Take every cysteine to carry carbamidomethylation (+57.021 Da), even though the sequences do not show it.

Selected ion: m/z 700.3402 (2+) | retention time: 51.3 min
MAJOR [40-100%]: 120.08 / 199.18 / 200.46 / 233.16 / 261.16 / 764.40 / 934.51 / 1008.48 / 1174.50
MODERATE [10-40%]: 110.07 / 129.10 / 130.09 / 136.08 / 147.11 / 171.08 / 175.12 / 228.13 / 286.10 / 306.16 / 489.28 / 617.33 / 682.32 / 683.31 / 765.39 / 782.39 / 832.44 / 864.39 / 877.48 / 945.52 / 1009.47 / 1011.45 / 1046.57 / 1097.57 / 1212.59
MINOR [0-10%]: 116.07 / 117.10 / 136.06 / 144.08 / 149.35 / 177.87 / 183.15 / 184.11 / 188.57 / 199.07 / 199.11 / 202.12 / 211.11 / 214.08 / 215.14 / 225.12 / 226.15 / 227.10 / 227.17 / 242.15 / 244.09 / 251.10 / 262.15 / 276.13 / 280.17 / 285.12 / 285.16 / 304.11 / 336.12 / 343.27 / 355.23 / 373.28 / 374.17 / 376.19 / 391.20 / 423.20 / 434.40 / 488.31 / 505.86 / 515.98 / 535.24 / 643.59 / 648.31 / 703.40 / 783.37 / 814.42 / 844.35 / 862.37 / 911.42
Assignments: 110.07 H immonium, 120.08 F immonium, 129.10 y1-H2O, 130.09 y1-NH3, 136.08 Y immonium, 147.11 y1, 233.16 a2, 261.16 b2, 374.17 internal-PEF, 782.39 y6, 911.42 y7, 1008.48 y8
Match: IFMPEFSYHTK (0.98)
Mods: none | Elemental formula: C67H94N14O17S | Error: +1.2 ppm | Bonds covered: 5 of 10 | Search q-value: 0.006 | Protein match: Fasciclin-1 isoform X1 (LOC411344, A0A7M7MN03) | Precursor neutral mass: 1398.666 Da | Stretches of unproven order: I1-F2, F6-T10
Probable co-eluting peptide: LLQTLENTDLIK, 2+, precursor 700.90. Ions: 227.17 b2, 355.23 b3, 373.28 y3, 488.31 y4, 703.40 y6, 832.44 y7, 945.52 y8, 1046.57 y9

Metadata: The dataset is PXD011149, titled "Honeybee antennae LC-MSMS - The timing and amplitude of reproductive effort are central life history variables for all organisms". The sample derives from Apis mellifera. The protease here was trypsin. Mass spectrometer: Q Exactive.